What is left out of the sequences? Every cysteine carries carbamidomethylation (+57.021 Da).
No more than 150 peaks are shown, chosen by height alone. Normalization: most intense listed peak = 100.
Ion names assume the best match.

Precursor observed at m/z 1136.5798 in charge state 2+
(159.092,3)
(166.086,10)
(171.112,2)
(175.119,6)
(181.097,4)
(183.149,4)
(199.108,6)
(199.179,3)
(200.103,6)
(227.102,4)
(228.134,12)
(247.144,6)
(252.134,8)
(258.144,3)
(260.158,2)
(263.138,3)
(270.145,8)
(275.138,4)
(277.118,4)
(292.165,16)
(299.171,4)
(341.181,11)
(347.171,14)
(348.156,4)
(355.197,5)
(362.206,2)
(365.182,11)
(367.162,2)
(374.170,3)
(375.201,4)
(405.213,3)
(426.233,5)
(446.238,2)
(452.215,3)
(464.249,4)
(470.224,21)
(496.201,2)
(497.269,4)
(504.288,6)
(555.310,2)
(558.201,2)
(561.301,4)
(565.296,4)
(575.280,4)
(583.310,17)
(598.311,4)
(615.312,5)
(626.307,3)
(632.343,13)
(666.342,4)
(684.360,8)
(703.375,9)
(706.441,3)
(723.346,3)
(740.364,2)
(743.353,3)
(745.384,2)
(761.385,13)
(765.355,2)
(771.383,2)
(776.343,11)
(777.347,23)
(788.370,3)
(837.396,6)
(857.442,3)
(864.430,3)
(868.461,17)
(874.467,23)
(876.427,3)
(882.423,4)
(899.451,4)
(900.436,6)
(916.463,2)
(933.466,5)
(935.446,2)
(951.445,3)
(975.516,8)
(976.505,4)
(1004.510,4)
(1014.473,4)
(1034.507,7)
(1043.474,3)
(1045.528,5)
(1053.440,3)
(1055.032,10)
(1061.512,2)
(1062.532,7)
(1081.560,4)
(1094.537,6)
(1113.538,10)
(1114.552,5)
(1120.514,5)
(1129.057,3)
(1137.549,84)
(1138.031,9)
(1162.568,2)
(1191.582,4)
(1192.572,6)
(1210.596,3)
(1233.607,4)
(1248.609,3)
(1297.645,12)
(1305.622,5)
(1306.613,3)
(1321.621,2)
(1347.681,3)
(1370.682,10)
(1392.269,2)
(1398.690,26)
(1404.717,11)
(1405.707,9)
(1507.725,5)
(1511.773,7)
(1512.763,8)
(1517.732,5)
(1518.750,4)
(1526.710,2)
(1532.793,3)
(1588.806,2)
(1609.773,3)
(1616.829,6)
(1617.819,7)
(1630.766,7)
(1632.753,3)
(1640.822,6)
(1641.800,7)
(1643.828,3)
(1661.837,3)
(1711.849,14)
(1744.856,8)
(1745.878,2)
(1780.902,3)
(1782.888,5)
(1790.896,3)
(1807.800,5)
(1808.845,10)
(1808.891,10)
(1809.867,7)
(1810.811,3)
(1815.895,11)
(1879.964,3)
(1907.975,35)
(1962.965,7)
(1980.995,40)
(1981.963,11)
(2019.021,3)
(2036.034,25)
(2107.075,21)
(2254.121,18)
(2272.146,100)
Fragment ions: y1 166.086 | y3 365.182 | y4 464.249 | y6 740.364 | y7 868.461 | y9 1081.560 | y10 1210.596 | y11 1297.645 | y12 1398.690 | y13 1511.773 | y14 1640.822 | y15 1711.849 | y16 1782.888 | y18 1980.995 | y19++ 1055.032 | b2 292.165 | b5 561.301 | b6 632.343 | b7 761.385 | b8 874.467 | b9 975.516 | b10 1062.532 | b11 1191.582 | b12 1305.622 | b13 1404.717 | b14 1532.793 | b15 1661.837 | b16 1808.891 | b17 1907.975 | b18 2036.034 | b19 2107.075 | y3-H2O 347.171 | y3-NH3 348.156 | y4-H2O 446.238 | y6-NH3 723.346 | y17-H2O++ 933.466 | y18-H2O 1962.965 | b2-NH3 275.138 | b6-NH3 615.312 | b8-NH3 857.442 | b10-NH3 1045.528 | b15-H2O 1643.828 | b16-H2O 1790.896 | b18-NH3 2019.021 | a16 1780.902 | prec 2272.146 | internal-PT-CO 171.112 | internal-PT-H2O 181.097 | internal-PT 199.108 | internal-QA 200.103 | internal-VQ 228.134 | internal-FV 247.144 | internal-PTA-H2O 252.134 | internal-KE 258.144 | internal-PTA 270.145 | internal-EF 277.118 | internal-VQA 299.171 | internal-PTAA 341.181 | internal-FVQ 375.201 | internal-KEF 405.213 | internal-PTAAE 470.224 | internal-PTAAEI 583.310
Best hit: YKPTAAEITSENVKEFVQAF - 99%
Mods: none
Calculated monoisotopic mass: 2271.1423 Da
Share of listed intensity explained: 56%
Bond coverage: 18 of 19
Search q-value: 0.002
From protein: Protein disulfide-isomerase (NEMVEDRAFT_v1g118540, A7SHH5)
Position in protein: 324-343
Precursor neutral mass: 2271.145 Da
Peptide ends: one end was not made by the enzyme
Order taken from the database: P3-T4

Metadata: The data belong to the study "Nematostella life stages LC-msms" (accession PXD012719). The material is from Nematostella vectensis. The sample was digested using trypsin. Mass spectrometer: Q Exactive. Fragments with a clear isotope pattern were recalculated as singly charged ions.